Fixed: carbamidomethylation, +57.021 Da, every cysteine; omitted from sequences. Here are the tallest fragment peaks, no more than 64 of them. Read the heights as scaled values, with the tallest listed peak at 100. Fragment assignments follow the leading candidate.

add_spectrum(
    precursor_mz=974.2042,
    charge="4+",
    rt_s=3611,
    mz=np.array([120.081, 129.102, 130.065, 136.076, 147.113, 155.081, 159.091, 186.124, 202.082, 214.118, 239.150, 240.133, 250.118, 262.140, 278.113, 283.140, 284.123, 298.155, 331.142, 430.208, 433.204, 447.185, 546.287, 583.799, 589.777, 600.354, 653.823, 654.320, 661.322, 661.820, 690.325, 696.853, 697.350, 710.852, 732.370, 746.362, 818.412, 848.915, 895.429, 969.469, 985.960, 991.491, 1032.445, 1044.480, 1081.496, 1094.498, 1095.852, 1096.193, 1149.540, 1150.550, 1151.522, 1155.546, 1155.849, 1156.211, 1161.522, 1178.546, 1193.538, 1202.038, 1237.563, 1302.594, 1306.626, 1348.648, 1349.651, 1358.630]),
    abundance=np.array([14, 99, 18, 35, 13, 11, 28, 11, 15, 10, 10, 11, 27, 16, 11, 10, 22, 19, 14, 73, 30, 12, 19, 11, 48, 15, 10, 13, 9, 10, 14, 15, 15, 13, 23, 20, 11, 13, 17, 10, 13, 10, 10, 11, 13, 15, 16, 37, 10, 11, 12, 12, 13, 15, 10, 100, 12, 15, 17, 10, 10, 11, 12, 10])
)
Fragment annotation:
- 147.113: y1 +K
- 262.140: y2 +D
- 433.204: y4 +GN
- 546.287: y5 +L
- 732.370: y6 +W
- 895.429: y7 +Y
- 1081.496: y9 +GE
- 1178.546: y10 +P
- 589.777: y10²⁺
- 1348.648: y12 +GL
- 985.960: y17²⁺
- 1151.522: y20²⁺ +N(deam)TD
- 1202.038: y21²⁺ +T
- 1237.563: y22²⁺ +A
- 1155.546: y31³⁺
- 430.208: b3 +KWD
- 690.325: b5 +PY
- 818.412: b6 +K
- 1150.550: b9 +QGF
- 661.322: b11²⁺ +GN
- 710.852: b12²⁺ +V
- 746.362: b13²⁺ +A
- 1193.538: b21²⁺
- 1358.630: b24²⁺ +CGL
- 129.102: y1-H2O
- 1161.522: y10-NH3
- 298.155: b2-NH3
- 155.081: int. PG
- 186.124: int. GK
- 214.118: int. NV
- 250.118: int. NY-CO
- 278.113: int. NY
- 284.123: int. PGE
- 331.142: int. CGL
- 447.185: int. PGEY
- 120.081: imm. F
- 136.076: imm. Y
- 159.091: imm. W
- 661.820: b11²⁺ 13C
- 1349.651: y12 13C
Sequence: KWDPYKQGFGNVATN(deam)TDGKNYCGLPGEYWLGNDK (moderate) / KWDPYKQGFGNVATNTDGKN(deam)YCGLPGEYWLGNDK (very weak)

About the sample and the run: Source species: Homo sapiens. Sample conditions: material: ejaculated spermatozoa. The enzyme used for digestion was trypsin. Fragmentation method: HCD.